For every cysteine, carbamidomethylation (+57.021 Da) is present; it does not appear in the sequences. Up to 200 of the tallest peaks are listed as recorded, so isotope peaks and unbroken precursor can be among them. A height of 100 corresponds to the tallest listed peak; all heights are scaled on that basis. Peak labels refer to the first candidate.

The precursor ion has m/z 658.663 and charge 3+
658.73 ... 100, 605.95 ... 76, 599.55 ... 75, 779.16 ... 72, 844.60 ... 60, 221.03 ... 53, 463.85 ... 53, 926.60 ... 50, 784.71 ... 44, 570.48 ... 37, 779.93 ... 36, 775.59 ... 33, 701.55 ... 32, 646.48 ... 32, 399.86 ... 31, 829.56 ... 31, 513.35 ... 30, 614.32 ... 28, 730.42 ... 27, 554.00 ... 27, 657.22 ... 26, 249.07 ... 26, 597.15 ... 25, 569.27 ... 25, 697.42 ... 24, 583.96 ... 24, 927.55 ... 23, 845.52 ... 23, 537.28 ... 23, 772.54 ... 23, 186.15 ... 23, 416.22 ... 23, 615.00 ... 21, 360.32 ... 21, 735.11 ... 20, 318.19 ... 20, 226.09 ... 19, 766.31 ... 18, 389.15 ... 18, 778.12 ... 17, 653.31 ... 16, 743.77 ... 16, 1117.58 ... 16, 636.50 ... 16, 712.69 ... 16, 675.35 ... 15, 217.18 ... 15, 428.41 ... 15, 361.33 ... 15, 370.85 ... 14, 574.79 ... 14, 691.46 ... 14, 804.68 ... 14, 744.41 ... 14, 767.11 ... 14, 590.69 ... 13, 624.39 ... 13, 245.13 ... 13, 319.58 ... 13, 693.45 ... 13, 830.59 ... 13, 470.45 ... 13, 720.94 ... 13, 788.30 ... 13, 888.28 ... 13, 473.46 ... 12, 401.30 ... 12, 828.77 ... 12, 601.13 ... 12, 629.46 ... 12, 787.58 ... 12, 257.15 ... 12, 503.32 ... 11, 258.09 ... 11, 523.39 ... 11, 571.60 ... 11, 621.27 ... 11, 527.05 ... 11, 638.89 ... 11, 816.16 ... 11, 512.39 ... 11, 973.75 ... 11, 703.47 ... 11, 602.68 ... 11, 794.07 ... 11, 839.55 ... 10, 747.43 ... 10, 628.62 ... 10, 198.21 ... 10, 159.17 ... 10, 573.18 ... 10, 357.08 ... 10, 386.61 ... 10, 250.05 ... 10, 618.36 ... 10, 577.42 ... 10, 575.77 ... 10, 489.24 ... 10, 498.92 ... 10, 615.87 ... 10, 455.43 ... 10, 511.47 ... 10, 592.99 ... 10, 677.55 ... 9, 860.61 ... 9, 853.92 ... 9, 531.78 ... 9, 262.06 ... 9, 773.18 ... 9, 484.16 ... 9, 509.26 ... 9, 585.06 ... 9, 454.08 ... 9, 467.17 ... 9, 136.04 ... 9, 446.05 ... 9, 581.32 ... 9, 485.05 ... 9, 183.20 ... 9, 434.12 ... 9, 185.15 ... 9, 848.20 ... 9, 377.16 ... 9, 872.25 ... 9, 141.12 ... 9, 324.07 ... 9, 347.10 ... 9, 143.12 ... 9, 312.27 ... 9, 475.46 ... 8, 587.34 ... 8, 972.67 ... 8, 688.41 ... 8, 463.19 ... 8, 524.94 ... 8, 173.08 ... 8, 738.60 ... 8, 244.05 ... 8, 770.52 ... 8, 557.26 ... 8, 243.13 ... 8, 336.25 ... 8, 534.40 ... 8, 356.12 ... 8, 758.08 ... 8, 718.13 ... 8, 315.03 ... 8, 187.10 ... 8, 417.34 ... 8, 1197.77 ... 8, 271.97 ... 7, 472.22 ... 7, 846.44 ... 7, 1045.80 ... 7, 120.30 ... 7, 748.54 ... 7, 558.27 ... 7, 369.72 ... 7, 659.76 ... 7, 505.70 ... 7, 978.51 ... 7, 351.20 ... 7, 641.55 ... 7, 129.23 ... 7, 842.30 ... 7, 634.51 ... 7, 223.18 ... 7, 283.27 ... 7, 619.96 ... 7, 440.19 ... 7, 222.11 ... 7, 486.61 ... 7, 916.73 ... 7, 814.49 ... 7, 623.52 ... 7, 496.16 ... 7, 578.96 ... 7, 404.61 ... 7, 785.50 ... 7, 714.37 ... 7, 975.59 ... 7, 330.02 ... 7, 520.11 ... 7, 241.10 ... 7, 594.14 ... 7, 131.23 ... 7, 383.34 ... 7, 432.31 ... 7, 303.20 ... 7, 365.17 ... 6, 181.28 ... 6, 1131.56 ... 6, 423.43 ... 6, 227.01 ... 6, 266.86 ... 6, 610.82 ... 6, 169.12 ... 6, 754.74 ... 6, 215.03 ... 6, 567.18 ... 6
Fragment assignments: 303.20 = y2 +QR, 416.22 = y3 +I, 513.35 = y4 +P, 570.48 = y5 +G, 701.55 = y6 +M, 772.54 = y7 +A, 829.56 = y8 +G, 926.60 = y9 +P, 463.85 = y9(2+), 784.71 = y16(2+), 249.07 = b2 +TF, 336.25 = b3 +S, 688.41 = b7, 860.61 = b9 +TA, 120.30 = imm F, 417.34 = y3 13C, 571.60 = y5 13C, 830.59 = y8 13C, 927.55 = y9 13C
Proposed sequence: TFSAPPSTATSPGAMGPIQR (prob. 0.99)
PTMs: none
Monoisotopic mass: 1972.9677 Da
Intensity explained: 15%
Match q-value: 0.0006
Measured neutral mass: 1972.967 Da
Residues whose order the peaks leave open: T1-F2, P5-S7, T8-A9, T10-S11, Q19-R20

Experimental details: Sample: Methylorubrum extorquens PA1. Sample details: strain: PA1; material: bacterial cells. The protease used was trypsin. The instrument was Orbitrap Fusion, and the fragmentation method was HCD. The fragment scans are low resolution (about ±0.5 m/z).